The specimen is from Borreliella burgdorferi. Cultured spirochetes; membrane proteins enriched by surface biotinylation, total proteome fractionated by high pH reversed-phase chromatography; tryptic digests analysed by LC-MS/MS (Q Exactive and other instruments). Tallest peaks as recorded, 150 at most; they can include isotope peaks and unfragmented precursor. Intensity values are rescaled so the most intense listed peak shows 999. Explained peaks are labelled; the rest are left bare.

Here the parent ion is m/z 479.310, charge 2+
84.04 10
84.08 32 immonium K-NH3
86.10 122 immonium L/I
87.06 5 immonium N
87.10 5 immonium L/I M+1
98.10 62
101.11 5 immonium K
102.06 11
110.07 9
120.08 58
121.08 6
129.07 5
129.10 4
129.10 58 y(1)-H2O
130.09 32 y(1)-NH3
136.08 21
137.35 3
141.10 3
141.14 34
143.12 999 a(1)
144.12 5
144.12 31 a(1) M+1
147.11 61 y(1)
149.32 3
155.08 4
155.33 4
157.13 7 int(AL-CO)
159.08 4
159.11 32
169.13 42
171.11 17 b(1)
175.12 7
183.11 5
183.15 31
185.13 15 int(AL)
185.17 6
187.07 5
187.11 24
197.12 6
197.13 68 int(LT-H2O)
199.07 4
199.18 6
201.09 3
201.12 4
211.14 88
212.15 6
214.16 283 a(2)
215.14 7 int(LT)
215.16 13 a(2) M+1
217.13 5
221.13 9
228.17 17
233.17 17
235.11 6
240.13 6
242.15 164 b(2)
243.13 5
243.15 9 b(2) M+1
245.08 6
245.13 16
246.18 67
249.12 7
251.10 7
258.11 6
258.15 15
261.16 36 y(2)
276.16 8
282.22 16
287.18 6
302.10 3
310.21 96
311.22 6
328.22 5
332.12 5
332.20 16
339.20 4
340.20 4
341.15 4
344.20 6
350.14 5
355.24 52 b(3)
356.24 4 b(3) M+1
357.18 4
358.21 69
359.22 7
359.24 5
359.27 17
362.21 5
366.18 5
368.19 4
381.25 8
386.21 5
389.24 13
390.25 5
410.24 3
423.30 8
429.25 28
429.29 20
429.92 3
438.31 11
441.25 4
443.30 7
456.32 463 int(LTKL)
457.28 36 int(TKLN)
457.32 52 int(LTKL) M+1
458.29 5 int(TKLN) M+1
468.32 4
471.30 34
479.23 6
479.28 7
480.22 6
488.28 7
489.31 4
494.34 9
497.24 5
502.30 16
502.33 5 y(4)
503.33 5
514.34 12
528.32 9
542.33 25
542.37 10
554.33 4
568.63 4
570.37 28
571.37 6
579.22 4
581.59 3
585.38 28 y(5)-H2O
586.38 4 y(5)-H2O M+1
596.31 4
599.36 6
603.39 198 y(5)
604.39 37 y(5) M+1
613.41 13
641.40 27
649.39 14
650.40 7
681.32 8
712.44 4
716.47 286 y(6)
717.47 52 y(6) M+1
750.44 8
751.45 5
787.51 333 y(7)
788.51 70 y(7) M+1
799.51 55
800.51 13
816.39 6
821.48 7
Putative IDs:
* (+42.01)-KALTKLNK (prob. 0.98)
PTMs: acetylation on the N-terminus; Elemental formula: C43H80N12O12; Theoretical neutral mass: 956.6019 Da; Share of listed intensity explained: 70%; Measured neutral mass: 956.605 Da